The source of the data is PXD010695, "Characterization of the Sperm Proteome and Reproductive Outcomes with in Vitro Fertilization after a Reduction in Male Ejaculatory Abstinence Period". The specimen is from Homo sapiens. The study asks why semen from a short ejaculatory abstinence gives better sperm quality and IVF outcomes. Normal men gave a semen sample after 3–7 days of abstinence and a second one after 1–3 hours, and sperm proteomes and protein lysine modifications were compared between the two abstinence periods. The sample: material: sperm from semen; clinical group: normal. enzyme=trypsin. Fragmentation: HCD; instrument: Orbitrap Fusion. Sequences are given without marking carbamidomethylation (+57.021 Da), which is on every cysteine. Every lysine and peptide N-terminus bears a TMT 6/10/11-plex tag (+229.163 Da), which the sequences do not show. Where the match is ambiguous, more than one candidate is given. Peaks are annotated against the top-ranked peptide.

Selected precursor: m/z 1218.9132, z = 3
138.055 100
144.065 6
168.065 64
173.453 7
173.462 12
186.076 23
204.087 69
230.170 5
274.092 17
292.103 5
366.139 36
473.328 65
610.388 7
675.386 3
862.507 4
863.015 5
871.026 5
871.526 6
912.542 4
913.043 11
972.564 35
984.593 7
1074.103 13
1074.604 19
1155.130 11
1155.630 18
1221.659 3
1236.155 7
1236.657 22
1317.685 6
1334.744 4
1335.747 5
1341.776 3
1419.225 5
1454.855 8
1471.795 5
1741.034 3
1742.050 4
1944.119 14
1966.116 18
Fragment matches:
473.328	y2 +PK
610.388	y3 +H
138.055	HexNAc fragment
144.065	HexNAc fragment
168.065	HexNAc-2H2O
186.076	HexNAc-H2O
204.087	HexNAc
274.092	NeuAc-H2O
292.103	NeuAc
366.139	HexHexNAc
871.026	Y0²⁺
972.564	Y1²⁺
1074.103	Y2²⁺
1155.130	Y3²⁺
1236.155	Y4²⁺
1741.034	Y0
1944.119	Y1
230.170	whole tag
871.526	Y0²⁺ 13C
1074.604	Y2²⁺ 13C
1155.630	Y3²⁺ 13C
1742.050	Y0 13C
Interpretation: AEFN[+1913.6770]ITLIHPK
Posterior probability: 90%
Lower-ranked matches: none in contention
PTMs: an N-glycan of composition HexNAc4Hex5NeuAc1 on N4; Formula: C149[13C]8H254N22[15N]2O73; Theoretical neutral mass: 3653.7110 Da; Precursor mass error: +1.8 ppm; Share of listed intensity explained: 80%; Bonds covered: 2 of 10; Protein: Aminopeptidase N (ANPEP, P15144); Position in protein: 231-241; Organism: Homo sapiens